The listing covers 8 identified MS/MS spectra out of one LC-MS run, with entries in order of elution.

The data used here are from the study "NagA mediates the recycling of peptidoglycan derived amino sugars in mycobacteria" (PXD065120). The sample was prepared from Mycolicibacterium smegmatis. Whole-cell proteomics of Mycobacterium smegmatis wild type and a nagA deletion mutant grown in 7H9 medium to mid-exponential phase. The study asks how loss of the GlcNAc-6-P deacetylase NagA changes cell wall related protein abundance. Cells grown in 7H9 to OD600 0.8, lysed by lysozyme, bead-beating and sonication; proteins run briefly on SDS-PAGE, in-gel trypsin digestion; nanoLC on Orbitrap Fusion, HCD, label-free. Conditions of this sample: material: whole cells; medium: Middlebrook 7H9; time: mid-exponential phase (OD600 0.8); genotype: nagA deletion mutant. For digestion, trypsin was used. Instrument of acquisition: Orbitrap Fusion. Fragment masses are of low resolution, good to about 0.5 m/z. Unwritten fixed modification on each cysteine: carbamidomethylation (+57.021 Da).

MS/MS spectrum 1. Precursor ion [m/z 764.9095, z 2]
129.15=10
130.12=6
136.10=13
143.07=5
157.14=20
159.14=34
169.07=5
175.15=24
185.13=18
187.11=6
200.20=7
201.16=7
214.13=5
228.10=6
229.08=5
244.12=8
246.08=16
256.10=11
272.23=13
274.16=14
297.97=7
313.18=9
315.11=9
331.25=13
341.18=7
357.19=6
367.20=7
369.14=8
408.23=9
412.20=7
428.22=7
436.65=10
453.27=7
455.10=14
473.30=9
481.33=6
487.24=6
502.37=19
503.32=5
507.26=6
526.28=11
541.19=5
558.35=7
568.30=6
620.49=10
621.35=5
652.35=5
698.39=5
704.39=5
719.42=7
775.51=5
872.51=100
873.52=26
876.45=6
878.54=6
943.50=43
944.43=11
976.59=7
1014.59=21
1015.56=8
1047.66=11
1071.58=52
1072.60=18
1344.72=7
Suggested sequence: ALSWGAAPASDTLLR
Confidence in the match: 99%
Calculated mass: 1527.8045 Da
Mass error: -0.1 ppm
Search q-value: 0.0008
Order not shown by the fragments: A1-L2, S10-D11, T12-L14
Labelled peaks:
129.15=10 "?"
130.12=6 "?"
136.10=13 "?"
143.07=5 "?"
157.14=20 "a2 or y1-H2O"
159.14=34 "immonium W"
169.07=5 "?"
175.15=24 "y1"
185.13=18 "b2"
187.11=6 "?"
200.20=7 "?"
201.16=7 "?"
214.13=5 "?"
228.10=6 "?"
229.08=5 "?"
244.12=8 "a3"
246.08=16 "?"
256.10=11 "?"
272.23=13 "b3"
274.16=14 "?"
297.97=7 "?"
313.18=9 "?"
315.11=9 "?"
331.25=13 "?"
341.18=7 "?"
357.19=6 "?"
367.20=7 "?"
369.14=8 "?"
408.23=9 "?"
412.20=7 "?"
428.22=7 "?"
436.65=10 "y8^2+"
453.27=7 "?"
455.10=14 "?"
473.30=9 "?"
481.33=6 "?"
487.24=6 "a5"
502.37=19 "y4"
503.32=5 "y4 isotope"
507.26=6 "?"
526.28=11 "?"
541.19=5 "?"
558.35=7 "a6"
568.30=6 "b6-H2O"
620.49=10 "y12-H2O^2+"
621.35=5 "?"
652.35=5 "?"
698.39=5 "?"
704.39=5 "y6"
719.42=7 "?"
775.51=5 "y7"
872.51=100 "y8"
873.52=26 "y8 isotope"
876.45=6 "?"
878.54=6 "?"
943.50=43 "y9"
944.43=11 "y9 isotope"
976.59=7 "?"
1014.59=21 "y10"
1015.56=8 "y10 isotope"
1047.66=11 "?"
1071.58=52 "y11"
1072.60=18 "y11 isotope"
1344.72=7 "y13"

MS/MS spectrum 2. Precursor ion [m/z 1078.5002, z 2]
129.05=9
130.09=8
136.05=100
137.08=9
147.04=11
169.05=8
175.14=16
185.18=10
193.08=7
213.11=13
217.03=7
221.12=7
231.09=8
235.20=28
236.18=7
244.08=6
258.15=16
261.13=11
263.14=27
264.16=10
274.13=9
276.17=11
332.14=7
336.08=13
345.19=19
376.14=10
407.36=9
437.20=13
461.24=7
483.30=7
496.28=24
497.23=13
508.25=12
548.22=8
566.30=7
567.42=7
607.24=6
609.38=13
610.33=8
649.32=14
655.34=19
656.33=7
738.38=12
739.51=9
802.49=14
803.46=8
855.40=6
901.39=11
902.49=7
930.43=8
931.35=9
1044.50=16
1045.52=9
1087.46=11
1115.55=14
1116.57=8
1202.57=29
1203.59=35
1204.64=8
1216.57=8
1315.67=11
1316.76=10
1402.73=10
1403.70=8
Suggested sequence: ETYGDTSSLSANQFFYGLR
Confidence in the match: 99%
Calculated mass: 2154.9858 Da
Mass error: +0.0 ppm
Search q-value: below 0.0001
Order not shown by the fragments: E1-T2, Y3-D5, T6-S7, G17-L18
Labelled peaks:
129.05=9 "?"
130.09=8 "?"
136.05=100 "immonium Y"
137.08=9 "?"
147.04=11 "?"
169.05=8 "?"
175.14=16 "y1"
185.18=10 "?"
193.08=7 "?"
213.11=13 "b2-H2O"
217.03=7 "?"
221.12=7 "?"
231.09=8 "b2"
235.20=28 "?"
236.18=7 "?"
244.08=6 "?"
258.15=16 "?"
261.13=11 "?"
263.14=27 "?"
264.16=10 "?"
274.13=9 "?"
276.17=11 "?"
332.14=7 "?"
336.08=13 "?"
345.19=19 "y3"
376.14=10 "b3-H2O"
407.36=9 "?"
437.20=13 "?"
461.24=7 "?"
483.30=7 "?"
496.28=24 "?"
497.23=13 "?"
508.25=12 "y4"
548.22=8 "b5-H2O"
566.30=7 "b5"
567.42=7 "?"
607.24=6 "?"
609.38=13 "?"
610.33=8 "?"
649.32=14 "b6-H2O or y11-H2O^2+"
655.34=19 "y5"
656.33=7 "y5 isotope"
738.38=12 "?"
739.51=9 "?"
802.49=14 "y6"
803.46=8 "y6 isotope"
855.40=6 "?"
901.39=11 "?"
902.49=7 "?"
930.43=8 "y7"
931.35=9 "?"
1044.50=16 "y8"
1045.52=9 "y8 isotope"
1087.46=11 "?"
1115.55=14 "y9"
1116.57=8 "y9 isotope"
1202.57=29 "y10"
1203.59=35 "?"
1204.64=8 "?"
1216.57=8 "?"
1315.67=11 "y11"
1316.76=10 "y11 isotope"
1402.73=10 "y12"
1403.70=8 "y12 isotope"

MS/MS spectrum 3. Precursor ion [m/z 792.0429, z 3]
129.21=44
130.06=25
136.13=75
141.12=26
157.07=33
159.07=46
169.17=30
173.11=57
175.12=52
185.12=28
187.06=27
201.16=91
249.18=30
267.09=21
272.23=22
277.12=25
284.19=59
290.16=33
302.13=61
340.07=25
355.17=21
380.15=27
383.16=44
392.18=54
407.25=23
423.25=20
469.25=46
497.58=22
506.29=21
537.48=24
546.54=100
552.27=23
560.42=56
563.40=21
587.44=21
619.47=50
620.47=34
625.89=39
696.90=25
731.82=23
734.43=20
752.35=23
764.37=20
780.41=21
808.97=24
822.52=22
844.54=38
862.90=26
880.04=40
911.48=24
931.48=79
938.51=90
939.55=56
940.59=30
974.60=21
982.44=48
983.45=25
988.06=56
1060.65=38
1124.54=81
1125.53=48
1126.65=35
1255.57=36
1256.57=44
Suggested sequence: AETVLHEMAHMWFGDLVTMR
Confidence in the match: 99%
Calculated mass: 2373.1068 Da
Mass error: +0.0 ppm
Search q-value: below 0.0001
Order not shown by the fragments: A1-E2, V4-E7, F13-G14, T18-M19
Labelled peaks:
129.21=44 "?"
130.06=25 "?"
136.13=75 "?"
141.12=26 "?"
157.07=33 "y1-H2O"
159.07=46 "immonium W"
169.17=30 "?"
173.11=57 "a2"
175.12=52 "y1"
185.12=28 "?"
187.06=27 "?"
201.16=91 "b2"
249.18=30 "?"
267.09=21 "?"
272.23=22 "?"
277.12=25 "?"
284.19=59 "?"
290.16=33 "?"
302.13=61 "b3"
340.07=25 "?"
355.17=21 "?"
380.15=27 "?"
383.16=44 "b4-H2O"
392.18=54 "?"
407.25=23 "y3"
423.25=20 "?"
469.25=46 "?"
497.58=22 "?"
506.29=21 "y4"
537.48=24 "?"
546.54=100 "?"
552.27=23 "?"
560.42=56 "b10^2+"
563.40=21 "?"
587.44=21 "?"
619.47=50 "y5"
620.47=34 "?"
625.89=39 "b11^2+"
696.90=25 "y11^2+"
731.82=23 "?"
734.43=20 "y6"
752.35=23 "a7"
764.37=20 "?"
780.41=21 "b7"
808.97=24 "?"
822.52=22 "?"
844.54=38 "?"
862.90=26 "?"
880.04=40 "?"
911.48=24 "b8"
931.48=79 "?"
938.51=90 "y8"
939.55=56 "y8 isotope"
940.59=30 "?"
974.60=21 "?"
982.44=48 "b9"
983.45=25 "b9 isotope"
988.06=56 "?"
1060.65=38 "?"
1124.54=81 "y9"
1125.53=48 "y9 isotope"
1126.65=35 "?"
1255.57=36 "y10"
1256.57=44 "?"

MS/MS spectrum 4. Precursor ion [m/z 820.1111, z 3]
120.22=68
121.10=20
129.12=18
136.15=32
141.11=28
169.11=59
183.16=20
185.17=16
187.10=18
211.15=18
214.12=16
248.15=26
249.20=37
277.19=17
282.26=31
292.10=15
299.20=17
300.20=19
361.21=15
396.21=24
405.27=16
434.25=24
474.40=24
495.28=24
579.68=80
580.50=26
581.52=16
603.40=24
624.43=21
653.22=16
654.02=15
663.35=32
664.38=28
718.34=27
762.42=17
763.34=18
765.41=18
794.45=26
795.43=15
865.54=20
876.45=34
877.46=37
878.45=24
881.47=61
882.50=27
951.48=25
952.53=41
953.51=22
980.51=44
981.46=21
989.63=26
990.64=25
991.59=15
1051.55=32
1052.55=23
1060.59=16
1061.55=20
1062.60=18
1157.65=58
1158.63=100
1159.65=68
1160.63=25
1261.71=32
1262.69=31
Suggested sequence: KPDAVLGLATGSSPLAVYDELVSR
Confidence in the match: 90%
Calculated mass: 2457.3115 Da
Mass error: -0.0 ppm
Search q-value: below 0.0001
Order not shown by the fragments: K1-L6, G7-L8, T10-S13, P14-L15, V22-R24
Labelled peaks:
120.22=68 "?"
121.10=20 "?"
129.12=18 "?"
136.15=32 "immonium Y"
141.11=28 "?"
169.11=59 "?"
183.16=20 "?"
185.17=16 "?"
187.10=18 "?"
211.15=18 "?"
214.12=16 "?"
248.15=26 "?"
249.20=37 "?"
277.19=17 "?"
282.26=31 "?"
292.10=15 "?"
299.20=17 "?"
300.20=19 "?"
361.21=15 "y3"
396.21=24 "?"
405.27=16 "?"
434.25=24 "?"
474.40=24 "y4"
495.28=24 "?"
579.68=80 "?"
580.50=26 "?"
581.52=16 "?"
603.40=24 "y5"
624.43=21 "b6"
653.22=16 "?"
654.02=15 "?"
663.35=32 "b7-H2O"
664.38=28 "?"
718.34=27 "y6"
762.42=17 "?"
763.34=18 "?"
765.41=18 "?"
794.45=26 "b8"
795.43=15 "b8 isotope"
865.54=20 "b9"
876.45=34 "?"
877.46=37 "?"
878.45=24 "?"
881.47=61 "y7"
882.50=27 "y7 isotope"
951.48=25 "?"
952.53=41 "?"
953.51=22 "?"
980.51=44 "y8"
981.46=21 "y8 isotope"
989.63=26 "?"
990.64=25 "?"
991.59=15 "?"
1051.55=32 "y9"
1052.55=23 "y9 isotope"
1060.59=16 "?"
1061.55=20 "?"
1062.60=18 "?"
1157.65=58 "?"
1158.63=100 "?"
1159.65=68 "?"
1160.63=25 "?"
1261.71=32 "y11"
1262.69=31 "y11 isotope"

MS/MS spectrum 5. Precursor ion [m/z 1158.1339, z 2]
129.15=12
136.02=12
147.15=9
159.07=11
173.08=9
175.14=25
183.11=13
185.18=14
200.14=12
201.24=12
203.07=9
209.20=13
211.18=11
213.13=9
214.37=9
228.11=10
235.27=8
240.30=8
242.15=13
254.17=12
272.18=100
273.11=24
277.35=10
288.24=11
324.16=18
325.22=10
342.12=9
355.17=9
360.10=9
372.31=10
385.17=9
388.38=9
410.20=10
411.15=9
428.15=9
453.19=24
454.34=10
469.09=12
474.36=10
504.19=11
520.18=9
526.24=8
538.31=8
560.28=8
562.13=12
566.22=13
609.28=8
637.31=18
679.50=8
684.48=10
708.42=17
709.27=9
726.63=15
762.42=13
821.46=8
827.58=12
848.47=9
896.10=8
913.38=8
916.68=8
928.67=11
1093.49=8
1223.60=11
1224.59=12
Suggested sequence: AHDEIAAITGLPVVSLELVDPR
Confidence in the match: 99%
Calculated mass: 2314.2533 Da
Mass error: -0.0 ppm
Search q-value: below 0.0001
Order not shown by the fragments: A1-H2, T9-L11, P12-V14, S15-D20
Labelled peaks:
129.15=12 "?"
136.02=12 "?"
147.15=9 "?"
159.07=11 "?"
173.08=9 "?"
175.14=25 "y1"
183.11=13 "?"
185.18=14 "?"
200.14=12 "?"
201.24=12 "?"
203.07=9 "?"
209.20=13 "b2"
211.18=11 "?"
213.13=9 "?"
214.37=9 "?"
228.11=10 "?"
235.27=8 "?"
240.30=8 "?"
242.15=13 "?"
254.17=12 "y2-H2O"
272.18=100 "y2"
273.11=24 "?"
277.35=10 "?"
288.24=11 "?"
324.16=18 "b3"
325.22=10 "?"
342.12=9 "?"
355.17=9 "?"
360.10=9 "?"
372.31=10 "?"
385.17=9 "?"
388.38=9 "?"
410.20=10 "?"
411.15=9 "?"
428.15=9 "?"
453.19=24 "b4"
454.34=10 "b4 isotope"
469.09=12 "?"
474.36=10 "?"
504.19=11 "?"
520.18=9 "?"
526.24=8 "?"
538.31=8 "a5"
560.28=8 "?"
562.13=12 "?"
566.22=13 "b5"
609.28=8 "a6"
637.31=18 "b6"
679.50=8 "?"
684.48=10 "?"
708.42=17 "b7"
709.27=9 "b7 isotope"
726.63=15 "?"
762.42=13 "?"
821.46=8 "b8"
827.58=12 "?"
848.47=9 "?"
896.10=8 "?"
913.38=8 "?"
916.68=8 "?"
928.67=11 "y8"
1093.49=8 "?"
1223.60=11 "y11"
1224.59=12 "?"

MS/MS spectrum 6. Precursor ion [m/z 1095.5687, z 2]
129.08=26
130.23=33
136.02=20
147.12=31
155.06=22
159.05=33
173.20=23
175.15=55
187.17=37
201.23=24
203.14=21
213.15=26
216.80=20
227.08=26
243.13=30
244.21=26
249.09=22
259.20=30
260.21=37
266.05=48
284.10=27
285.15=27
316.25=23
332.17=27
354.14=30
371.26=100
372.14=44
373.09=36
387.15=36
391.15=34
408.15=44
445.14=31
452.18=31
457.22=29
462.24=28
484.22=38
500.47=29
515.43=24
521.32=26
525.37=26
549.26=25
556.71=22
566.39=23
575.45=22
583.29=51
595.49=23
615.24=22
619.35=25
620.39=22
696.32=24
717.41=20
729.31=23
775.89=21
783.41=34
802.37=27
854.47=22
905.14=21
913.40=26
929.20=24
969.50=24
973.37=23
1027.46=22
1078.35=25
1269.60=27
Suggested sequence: HQGLLAWVQEVAELTQPDR
Confidence in the match: 90%
Calculated mass: 2189.1229 Da
Mass error: -0.0 ppm
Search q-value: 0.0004
Order not shown by the fragments: H1-Q2, G3-L5, A6-V11, A12-E13, L14-Q16, P17-D18
Labelled peaks:
129.08=26 "?"
130.23=33 "?"
136.02=20 "?"
147.12=31 "?"
155.06=22 "?"
159.05=33 "immonium W"
173.20=23 "?"
175.15=55 "y1"
187.17=37 "?"
201.23=24 "?"
203.14=21 "?"
213.15=26 "?"
216.80=20 "?"
227.08=26 "?"
243.13=30 "?"
244.21=26 "?"
249.09=22 "b2-NH3"
259.20=30 "?"
260.21=37 "?"
266.05=48 "b2"
284.10=27 "?"
285.15=27 "?"
316.25=23 "?"
332.17=27 "?"
354.14=30 "?"
371.26=100 "?"
372.14=44 "?"
373.09=36 "?"
387.15=36 "y3"
391.15=34 "?"
408.15=44 "a4"
445.14=31 "?"
452.18=31 "?"
457.22=29 "?"
462.24=28 "?"
484.22=38 "?"
500.47=29 "?"
515.43=24 "?"
521.32=26 "a5"
525.37=26 "?"
549.26=25 "b5"
556.71=22 "?"
566.39=23 "?"
575.45=22 "?"
583.29=51 "?"
595.49=23 "?"
615.24=22 "?"
619.35=25 "?"
620.39=22 "?"
696.32=24 "?"
717.41=20 "?"
729.31=23 "y6"
775.89=21 "?"
783.41=34 "?"
802.37=27 "?"
854.47=22 "?"
905.14=21 "?"
913.40=26 "?"
929.20=24 "y8"
969.50=24 "?"
973.37=23 "?"
1027.46=22 "?"
1078.35=25 "?"
1269.60=27 "?"

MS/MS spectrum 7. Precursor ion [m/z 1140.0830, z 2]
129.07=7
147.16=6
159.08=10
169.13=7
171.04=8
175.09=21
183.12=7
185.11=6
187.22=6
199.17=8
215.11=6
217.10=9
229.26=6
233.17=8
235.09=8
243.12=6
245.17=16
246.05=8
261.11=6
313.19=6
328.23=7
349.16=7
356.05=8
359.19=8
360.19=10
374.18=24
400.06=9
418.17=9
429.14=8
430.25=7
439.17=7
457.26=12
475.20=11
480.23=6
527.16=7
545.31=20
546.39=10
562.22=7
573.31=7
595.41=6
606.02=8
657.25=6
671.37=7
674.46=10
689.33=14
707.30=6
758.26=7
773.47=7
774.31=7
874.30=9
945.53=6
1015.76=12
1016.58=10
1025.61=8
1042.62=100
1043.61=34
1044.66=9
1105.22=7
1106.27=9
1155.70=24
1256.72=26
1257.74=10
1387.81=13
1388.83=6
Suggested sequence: SDNTPFETMTLPATVTATLLR
Confidence in the match: 99%
Calculated mass: 2278.1515 Da
Mass error: -0.0 ppm
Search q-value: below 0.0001
Order not shown by the fragments: S1-T4, P5-T8, A13-T14, A17-R21
Labelled peaks:
129.07=7 "?"
147.16=6 "?"
159.08=10 "?"
169.13=7 "?"
171.04=8 "?"
175.09=21 "y1 or a2"
183.12=7 "?"
185.11=6 "b2-H2O"
187.22=6 "?"
199.17=8 "?"
215.11=6 "?"
217.10=9 "?"
229.26=6 "?"
233.17=8 "?"
235.09=8 "?"
243.12=6 "?"
245.17=16 "?"
246.05=8 "?"
261.11=6 "?"
313.19=6 "?"
328.23=7 "?"
349.16=7 "?"
356.05=8 "?"
359.19=8 "?"
360.19=10 "?"
374.18=24 "?"
400.06=9 "b4-H2O"
418.17=9 "b4"
429.14=8 "?"
430.25=7 "?"
439.17=7 "?"
457.26=12 "?"
475.20=11 "?"
480.23=6 "?"
527.16=7 "?"
545.31=20 "?"
546.39=10 "?"
562.22=7 "?"
573.31=7 "y5"
595.41=6 "?"
606.02=8 "?"
657.25=6 "?"
671.37=7 "?"
674.46=10 "y6"
689.33=14 "?"
707.30=6 "?"
758.26=7 "?"
773.47=7 "y7"
774.31=7 "?"
874.30=9 "b8-H2O"
945.53=6 "y9"
1015.76=12 "?"
1016.58=10 "?"
1025.61=8 "y10-NH3"
1042.62=100 "y10"
1043.61=34 "y10 isotope"
1044.66=9 "?"
1105.22=7 "?"
1106.27=9 "?"
1155.70=24 "y11"
1256.72=26 "y12"
1257.74=10 "y12 isotope"
1387.81=13 "y13"
1388.83=6 "y13 isotope"

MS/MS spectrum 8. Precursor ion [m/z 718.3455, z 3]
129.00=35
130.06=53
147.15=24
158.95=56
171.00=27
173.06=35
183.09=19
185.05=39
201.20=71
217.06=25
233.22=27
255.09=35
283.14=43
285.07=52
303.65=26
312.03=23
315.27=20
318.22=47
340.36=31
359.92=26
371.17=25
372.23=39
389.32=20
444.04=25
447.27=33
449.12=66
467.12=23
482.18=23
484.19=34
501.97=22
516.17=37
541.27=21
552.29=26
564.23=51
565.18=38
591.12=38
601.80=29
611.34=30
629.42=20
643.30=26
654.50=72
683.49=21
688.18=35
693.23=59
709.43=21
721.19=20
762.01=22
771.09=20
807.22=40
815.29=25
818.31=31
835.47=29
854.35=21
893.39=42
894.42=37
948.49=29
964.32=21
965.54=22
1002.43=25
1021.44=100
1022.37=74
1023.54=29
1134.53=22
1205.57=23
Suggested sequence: WDSLGEFLALGASLEDMGNK
Confidence in the match: 99%
Calculated mass: 2152.0147 Da
Mass error: +0.0 ppm
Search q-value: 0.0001
Order not shown by the fragments: W1-E6, S13-L14, G18-N19
Labelled peaks:
129.00=35 "y1-H2O"
130.06=53 "?"
147.15=24 "y1"
158.95=56 "immonium W"
171.00=27 "?"
173.06=35 "?"
183.09=19 "?"
185.05=39 "?"
201.20=71 "?"
217.06=25 "?"
233.22=27 "?"
255.09=35 "?"
283.14=43 "?"
285.07=52 "?"
303.65=26 "?"
312.03=23 "?"
315.27=20 "?"
318.22=47 "y3"
340.36=31 "?"
359.92=26 "?"
371.17=25 "b3-H2O"
372.23=39 "?"
389.32=20 "?"
444.04=25 "?"
447.27=33 "y8^2+"
449.12=66 "y4"
467.12=23 "?"
482.18=23 "?"
484.19=34 "b4-H2O"
501.97=22 "?"
516.17=37 "?"
541.27=21 "b5-H2O"
552.29=26 "?"
564.23=51 "y5"
565.18=38 "?"
591.12=38 "?"
601.80=29 "?"
611.34=30 "?"
629.42=20 "?"
643.30=26 "?"
654.50=72 "?"
683.49=21 "?"
688.18=35 "b6"
693.23=59 "y6"
709.43=21 "?"
721.19=20 "?"
762.01=22 "?"
771.09=20 "?"
807.22=40 "?"
815.29=25 "?"
818.31=31 "?"
835.47=29 "b7"
854.35=21 "?"
893.39=42 "y8"
894.42=37 "?"
948.49=29 "b8"
964.32=21 "y9"
965.54=22 "?"
1002.43=25 "?"
1021.44=100 "y10"
1022.37=74 "y10 isotope"
1023.54=29 "?"
1134.53=22 "y11"
1205.57=23 "y12"